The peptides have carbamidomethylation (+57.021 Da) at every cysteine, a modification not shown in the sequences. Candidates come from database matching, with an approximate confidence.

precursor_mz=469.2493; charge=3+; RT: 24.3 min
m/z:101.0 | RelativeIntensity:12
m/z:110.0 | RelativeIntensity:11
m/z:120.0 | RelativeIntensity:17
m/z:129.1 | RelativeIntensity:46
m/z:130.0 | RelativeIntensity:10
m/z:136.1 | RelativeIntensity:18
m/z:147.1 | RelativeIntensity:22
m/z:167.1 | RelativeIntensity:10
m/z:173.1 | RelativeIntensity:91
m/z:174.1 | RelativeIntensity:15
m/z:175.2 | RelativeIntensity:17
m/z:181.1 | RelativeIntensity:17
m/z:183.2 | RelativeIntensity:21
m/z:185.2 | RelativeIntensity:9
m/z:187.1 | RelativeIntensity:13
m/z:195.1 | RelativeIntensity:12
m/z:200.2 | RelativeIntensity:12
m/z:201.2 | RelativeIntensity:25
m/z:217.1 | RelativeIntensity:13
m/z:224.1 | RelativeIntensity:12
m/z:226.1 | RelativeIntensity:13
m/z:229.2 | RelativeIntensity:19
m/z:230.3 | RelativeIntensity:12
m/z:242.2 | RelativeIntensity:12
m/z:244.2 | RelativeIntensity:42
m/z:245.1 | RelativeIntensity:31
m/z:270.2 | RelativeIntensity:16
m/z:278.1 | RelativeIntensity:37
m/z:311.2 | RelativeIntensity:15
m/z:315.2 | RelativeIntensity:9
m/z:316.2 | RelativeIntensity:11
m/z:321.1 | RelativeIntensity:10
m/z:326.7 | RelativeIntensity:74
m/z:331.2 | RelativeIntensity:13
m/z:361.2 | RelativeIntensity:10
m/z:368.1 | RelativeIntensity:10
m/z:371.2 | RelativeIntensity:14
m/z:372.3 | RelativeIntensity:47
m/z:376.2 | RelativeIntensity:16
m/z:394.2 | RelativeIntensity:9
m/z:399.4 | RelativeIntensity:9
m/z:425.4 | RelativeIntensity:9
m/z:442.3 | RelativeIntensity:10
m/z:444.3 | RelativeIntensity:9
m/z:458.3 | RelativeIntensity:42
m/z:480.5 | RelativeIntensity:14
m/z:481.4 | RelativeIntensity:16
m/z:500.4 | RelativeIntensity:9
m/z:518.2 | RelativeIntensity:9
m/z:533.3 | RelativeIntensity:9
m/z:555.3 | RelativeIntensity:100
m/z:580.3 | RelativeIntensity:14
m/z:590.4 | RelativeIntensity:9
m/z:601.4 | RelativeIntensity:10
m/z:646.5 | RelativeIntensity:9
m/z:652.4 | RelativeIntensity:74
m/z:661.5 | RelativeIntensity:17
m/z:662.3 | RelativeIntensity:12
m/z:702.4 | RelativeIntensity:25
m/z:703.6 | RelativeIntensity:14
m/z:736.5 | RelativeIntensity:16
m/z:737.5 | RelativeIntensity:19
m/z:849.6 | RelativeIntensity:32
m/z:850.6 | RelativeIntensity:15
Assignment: LDEAQFTTKPGAK
Match confidence: 99%
Theoretical neutral mass: 1404.7249 Da; Bond coverage: 8 of 12; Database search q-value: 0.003; Protein's organism: Toxoplasma gondii; Precursor neutral mass: 1404.726 Da; Order not shown by the fragments: L1-D2, E3-A4, P10-A12
Fragment assignments:
y9+++: 326.7
y4: 372.3
y1-H2O: 129.1
y8: 849.6
a2 or y2-NH3: 201.2
y7: 702.4
y1: 147.1
b2: 229.2
Imm-F: 120.0
y8 M+1: 850.6
y7 M+1: 703.6
y2-H2O: 200.2
y6: 601.4
y5: 500.4
y8++: 425.4

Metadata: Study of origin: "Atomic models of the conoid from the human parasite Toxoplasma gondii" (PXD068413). Source organism: Toxoplasma gondii. Digest: trypsin. Mass spectrometer: Orbitrap Eclipse. Fragments were measured at unit resolution, so match them within 0.5 m/z.